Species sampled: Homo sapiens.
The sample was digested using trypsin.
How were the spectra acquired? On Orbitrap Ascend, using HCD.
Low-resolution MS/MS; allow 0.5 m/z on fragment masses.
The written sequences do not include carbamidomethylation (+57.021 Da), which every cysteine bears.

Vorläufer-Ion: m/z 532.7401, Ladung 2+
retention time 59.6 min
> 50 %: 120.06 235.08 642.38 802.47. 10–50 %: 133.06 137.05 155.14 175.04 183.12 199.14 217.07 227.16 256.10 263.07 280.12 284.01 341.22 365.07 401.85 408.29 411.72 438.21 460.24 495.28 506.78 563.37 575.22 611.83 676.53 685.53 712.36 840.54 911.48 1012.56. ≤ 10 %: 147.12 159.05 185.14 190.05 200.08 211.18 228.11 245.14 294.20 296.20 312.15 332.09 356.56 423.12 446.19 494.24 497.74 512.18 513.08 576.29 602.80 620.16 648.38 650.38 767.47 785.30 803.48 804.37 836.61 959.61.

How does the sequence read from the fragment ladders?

Precursor at m/z 532.7401 and 2+, hence neutral mass 1063.466 Da.

y ladder, starting at 19.018 for water plus a proton, read from the C-terminus:
y? 155.14: +136.12 = a stretch that the mass alone does not identify
y? 341.22: +186.08 = W
y? 438.21: +96.99 = P
y? 495.28: +57.07 = G
y? 642.38: +147.10 = F
y? 802.47: +160.09 = C(+57.02)
Beyond the last y ion, up to the whole peptide (MH+): 262.00 = possibly D + F, or D + M(+15.99), or M + M, or V + Y (order not shown)

From the N-terminus, the b series, with one proton (1.007) as its origin:
b2 263.07: +262.06 = possibly D + F, or D + M(+15.99), or M + M, or V + Y (order not shown)
b3 423.12: +160.05 = C(+57.02)

What the steps support is [262.06]CFGPW[136.12]; they leave the rest open.

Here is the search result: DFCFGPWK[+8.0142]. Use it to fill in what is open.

262.06 = DF (calculated 262.095)
136.12 = K[+8.0142] (calculated 136.109)
Total: 1063.468 Da calculated, 1063.466 Da from the precursor.

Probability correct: 99%
Labelled peaks: 155.14 (y1); 341.22 (y2); 438.21 (y3); 495.28 (y4); 642.38 (y5); 802.47 (y6); 401.85 (y6²⁺); 263.07 (b2); 423.12 (b3); 137.05 (y1-H2O); 785.30 (y6-NH3); 245.14 (b2-H2O); 235.08 (a2); 120.06 (imm. F); 159.05 (imm. W); 803.48 (y6+i)